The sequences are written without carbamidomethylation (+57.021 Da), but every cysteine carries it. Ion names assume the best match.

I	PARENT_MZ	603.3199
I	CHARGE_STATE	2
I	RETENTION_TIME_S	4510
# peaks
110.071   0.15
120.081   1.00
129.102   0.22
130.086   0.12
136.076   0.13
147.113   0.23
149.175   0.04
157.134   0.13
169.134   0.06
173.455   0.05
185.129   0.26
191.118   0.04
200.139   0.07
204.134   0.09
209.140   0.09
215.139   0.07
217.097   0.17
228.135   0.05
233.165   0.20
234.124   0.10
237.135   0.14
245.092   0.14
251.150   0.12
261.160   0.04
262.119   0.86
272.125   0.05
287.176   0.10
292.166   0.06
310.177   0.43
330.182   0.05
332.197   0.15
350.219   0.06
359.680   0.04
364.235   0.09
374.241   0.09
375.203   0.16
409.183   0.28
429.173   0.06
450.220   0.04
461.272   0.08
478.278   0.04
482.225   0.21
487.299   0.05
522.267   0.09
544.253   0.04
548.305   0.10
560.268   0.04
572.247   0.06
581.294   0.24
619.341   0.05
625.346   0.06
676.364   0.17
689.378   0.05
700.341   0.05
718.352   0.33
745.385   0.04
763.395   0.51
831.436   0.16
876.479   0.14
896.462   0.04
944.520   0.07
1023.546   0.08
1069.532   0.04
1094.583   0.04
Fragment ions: 110.071 imm H; 120.081 imm F; 129.102 y1-H2O+; 130.086 y1-NH3+; 136.076 imm Y; 147.113 y1+; 200.139 int(NI-CO); 209.140 int(HV-CO); 228.135 int(NI); 234.124 a2+; 237.135 int(HV); 245.092 b2-NH3+; 251.150 int(IH); 262.119 b2+; 272.125 int(VGD); 292.166 y2-H2O+; 310.177 y2+; 350.219 int(IHV); 359.680 y6++; 364.235 int(IIH); 375.203 b3+; 409.183 int(HVGD); 478.278 int(NIIH); 482.225 y4+; 581.294 y5+; 625.346 b5+; 700.341 y6-H2O+; 718.352 y6+; 831.436 y7+; 896.462 b8+; 944.520 y8+
Proposed peptide: FNIIHVGDYK
Match probability: 99%
Mods: none
Monoisotopic mass: 1204.6241 Da
Mass error: +1.0 ppm
Matched intensity: 64%
Cleavages seen: 7 of 9
From protein: Signal peptide peptidase SppA, 67K type (sppA, D5REW1)
Protein's organism: Fusobacterium nucleatum
Residues the ladder does not order: F1-N2, G7-D8

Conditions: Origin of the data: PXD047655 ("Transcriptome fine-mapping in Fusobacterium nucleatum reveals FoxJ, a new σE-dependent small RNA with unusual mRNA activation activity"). Sample organism: Fusobacterium nucleatum subsp. nucleatum ATCC 23726. Sample details: strain: ATCC 23726; material: cells; genome: NZ_CP028109.1. The protease used was trypsin. Spectra from Orbitrap Fusion, fragmentation method HCD.